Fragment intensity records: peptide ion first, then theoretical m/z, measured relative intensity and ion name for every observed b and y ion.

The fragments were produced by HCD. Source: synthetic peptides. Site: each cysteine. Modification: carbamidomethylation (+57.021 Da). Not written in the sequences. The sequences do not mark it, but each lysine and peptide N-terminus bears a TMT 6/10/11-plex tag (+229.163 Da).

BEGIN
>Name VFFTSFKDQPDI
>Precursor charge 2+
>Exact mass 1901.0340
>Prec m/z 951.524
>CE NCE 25
#;peak_mz;norm. int.;Annotation
1;329.239;210;b1
2;344.182;80;y3
3;472.240;90;y4
4;476.307;110;b2
5;623.375;100;b3
6;658.394;100;b7^2
7;715.908;960;b8^2
8;724.423;80;b4
9;779.937;870;b9^2
10;811.455;40;b5
11;828.464;60;b10^2
12;885.977;1000;b11^2
13;944.525;60;y6
14;958.524;20;b6
15;1091.593;30;y7
16;1178.625;30;y8
17;1279.673;50;y9
18;1426.742;40;y10
19;1430.808;60;b8
20;1573.810;40;y11
END

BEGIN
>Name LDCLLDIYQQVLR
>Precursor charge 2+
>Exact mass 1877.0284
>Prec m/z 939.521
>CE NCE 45
#;peak_mz;norm. int.;Annotation
1;175.119;540;y1
2;288.203;100;y2
3;343.254;250;b1
4;387.271;70;y3
5;458.281;680;b2
6;515.330;70;y4
7;618.312;500;b3
8;643.389;50;y5
9;731.396;390;b4
10;806.452;70;y6
11;844.480;130;b5
12;919.536;350;y7
13;959.507;1000;b6
14;1034.563;50;y8
15;1072.591;110;b7
16;1147.647;30;y9
17;1235.654;30;b8
18;1260.731;20;y10
19;1420.762;50;y11
20;1535.789;10;y12
END

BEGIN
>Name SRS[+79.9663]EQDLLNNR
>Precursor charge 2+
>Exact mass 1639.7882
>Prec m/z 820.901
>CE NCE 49
#;peak_mz;norm. int.;Annotation
1;175.119;1000;y1
2;289.162;230;y2
3;317.202;370;b1
4;403.205;160;y3
5;473.303;250;b2
6;506.719;90;b6^2
7;516.289;190;y4
8;629.373;720;y5
9;744.400;40;y6
10;872.458;140;y7
11;1001.501;60;y8
END

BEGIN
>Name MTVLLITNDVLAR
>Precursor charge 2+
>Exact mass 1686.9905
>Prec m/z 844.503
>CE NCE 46
#;peak_mz;norm. int.;Annotation
1;175.119;1000;y1
2;246.156;140;y2
3;359.240;130;y3
4;361.211;680;b1
5;458.309;850;y4
6;462.258;820;b2
7;561.327;800;b3
8;573.336;80;y5
9;674.411;1000;b4
10;687.378;50;y6
11;787.495;530;b5
12;900.579;70;b6
13;901.510;60;y8
14;1001.627;10;b7
15;1014.594;60;y9
16;1127.678;60;y10
17;1226.747;20;y11
18;1230.697;20;b9
19;1327.794;30;y12
END

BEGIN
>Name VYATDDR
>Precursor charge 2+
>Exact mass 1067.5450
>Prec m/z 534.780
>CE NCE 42
#;peak_mz;norm. int.;Annotation
1;175.119;1000;y1
2;290.146;920;y2
3;329.239;370;b1
4;492.302;200;b2
5;563.339;160;b3
6;664.387;50;b4
7;740.321;110;y6
8;779.414;180;b5
9;894.441;80;b6
END

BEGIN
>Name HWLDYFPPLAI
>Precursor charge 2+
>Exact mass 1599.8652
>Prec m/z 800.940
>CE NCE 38
#;peak_mz;norm. int.;Annotation
1;132.102;50;y1
2;203.139;90;y2
3;316.223;20;y3
4;367.229;390;b1
5;413.276;170;y4
6;472.745;300;b5^2
7;510.329;700;y5
8;546.279;100;b6^2
9;553.308;240;b2
10;594.806;60;b7^2
11;666.393;190;b3
12;781.419;1000;b4
13;944.483;660;b5
14;1091.551;470;b6
END

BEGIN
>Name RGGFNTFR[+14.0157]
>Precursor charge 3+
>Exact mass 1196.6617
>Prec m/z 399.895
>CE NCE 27
#;peak_mz;norm. int.;Annotation
1;189.135;640;y1
2;193.639;100;b1^2
3;222.150;50;b2^2
4;324.195;60;b4^2
5;336.203;140;y2
6;381.216;1000;b5^2
7;431.740;1000;b6^2
8;437.251;300;y3
9;505.274;400;b7^2
10;551.294;290;y4
11;755.383;60;y6
12;761.426;50;b5
13;812.405;60;y7
14;862.473;100;b6
END

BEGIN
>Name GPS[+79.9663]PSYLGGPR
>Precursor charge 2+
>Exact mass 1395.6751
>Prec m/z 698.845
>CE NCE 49
#;peak_mz;norm. int.;Annotation
1;175.119;410;y1
2;272.172;200;y2
3;287.192;1000;b1
4;329.193;120;y3
5;384.244;140;b2
6;386.215;200;y4
7;499.299;100;y5
8;662.362;90;y6
9;749.394;50;y7
10;846.447;220;y8
END